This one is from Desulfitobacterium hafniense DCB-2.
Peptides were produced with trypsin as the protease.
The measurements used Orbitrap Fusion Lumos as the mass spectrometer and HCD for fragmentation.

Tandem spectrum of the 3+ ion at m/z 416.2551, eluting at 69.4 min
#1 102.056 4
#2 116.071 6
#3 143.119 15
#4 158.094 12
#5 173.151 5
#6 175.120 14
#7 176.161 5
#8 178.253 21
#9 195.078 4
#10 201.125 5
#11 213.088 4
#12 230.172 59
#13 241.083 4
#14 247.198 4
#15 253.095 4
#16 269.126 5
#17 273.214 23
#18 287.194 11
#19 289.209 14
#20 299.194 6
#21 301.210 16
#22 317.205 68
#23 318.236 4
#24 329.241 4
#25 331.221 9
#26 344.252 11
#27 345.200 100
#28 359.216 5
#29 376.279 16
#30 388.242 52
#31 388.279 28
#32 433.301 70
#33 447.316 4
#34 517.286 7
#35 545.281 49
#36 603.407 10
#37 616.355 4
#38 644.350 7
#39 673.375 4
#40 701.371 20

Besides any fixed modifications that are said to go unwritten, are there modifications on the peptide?
Yes, this peptide has a TMT 6/10/11-plex tag on the N-terminus and a TMT 6/10/11-plex tag on K8.

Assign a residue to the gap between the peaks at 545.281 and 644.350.
Gap of 99.069 observed, consistent with residue mass 99.068 for valine (V).

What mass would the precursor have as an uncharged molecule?
1245.743 Da, from (m/z − 1.00728) × 3.

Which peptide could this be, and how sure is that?
- [+229.1629]-ADEVGIGK[+229.1629] (confidence 0.99)

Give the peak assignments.
433.30 y2
230.17 intact tag
388.24 a2
545.28 b3
273.21 a1
701.37 b5
301.21 b1
376.28 y1
603.41 y4
517.29 a3
644.35 b4
102.06 imm E
673.38 a5
616.36 a4